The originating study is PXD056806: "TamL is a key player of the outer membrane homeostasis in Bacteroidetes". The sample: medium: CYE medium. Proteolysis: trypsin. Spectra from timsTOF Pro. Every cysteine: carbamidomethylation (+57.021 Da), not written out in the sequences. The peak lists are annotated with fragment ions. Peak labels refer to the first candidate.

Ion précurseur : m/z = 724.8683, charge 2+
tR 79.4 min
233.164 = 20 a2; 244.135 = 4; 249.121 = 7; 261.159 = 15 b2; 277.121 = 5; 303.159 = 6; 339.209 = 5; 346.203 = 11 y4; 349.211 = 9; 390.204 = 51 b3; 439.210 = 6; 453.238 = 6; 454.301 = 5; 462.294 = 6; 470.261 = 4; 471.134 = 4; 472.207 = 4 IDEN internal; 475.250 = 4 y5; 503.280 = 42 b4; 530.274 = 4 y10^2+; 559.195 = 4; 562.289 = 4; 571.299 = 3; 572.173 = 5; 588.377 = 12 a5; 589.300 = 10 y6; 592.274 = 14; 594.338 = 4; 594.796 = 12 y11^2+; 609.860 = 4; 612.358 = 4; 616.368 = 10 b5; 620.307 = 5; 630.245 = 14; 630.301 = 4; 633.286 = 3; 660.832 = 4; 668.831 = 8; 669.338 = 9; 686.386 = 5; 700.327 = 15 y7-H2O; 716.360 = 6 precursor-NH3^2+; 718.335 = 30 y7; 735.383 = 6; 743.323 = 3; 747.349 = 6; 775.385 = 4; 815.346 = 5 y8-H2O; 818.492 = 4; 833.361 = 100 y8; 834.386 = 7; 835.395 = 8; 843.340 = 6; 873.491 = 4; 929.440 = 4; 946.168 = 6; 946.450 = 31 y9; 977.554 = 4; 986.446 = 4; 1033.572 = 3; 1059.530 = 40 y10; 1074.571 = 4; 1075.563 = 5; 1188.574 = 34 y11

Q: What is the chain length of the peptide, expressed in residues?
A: Residues: 13.

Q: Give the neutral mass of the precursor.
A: The value is 1447.722 Da, the product of (m/z − 1.00728) and 2.

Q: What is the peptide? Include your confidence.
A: LFELIDENEAAGK (confidence 99%)

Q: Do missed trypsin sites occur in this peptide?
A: The peptide contains none.

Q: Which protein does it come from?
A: Ferritin (SAMN05444388_109126, A0A1M5S586), residues 149 to 161.

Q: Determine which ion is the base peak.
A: You are looking at y8 at m/z 833.361, which corresponds to the last 8 residues (DENEAAGK), charge 1+.

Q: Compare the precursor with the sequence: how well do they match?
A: The error is +1.8 ppm relative to the theoretical m/z of 724.8670.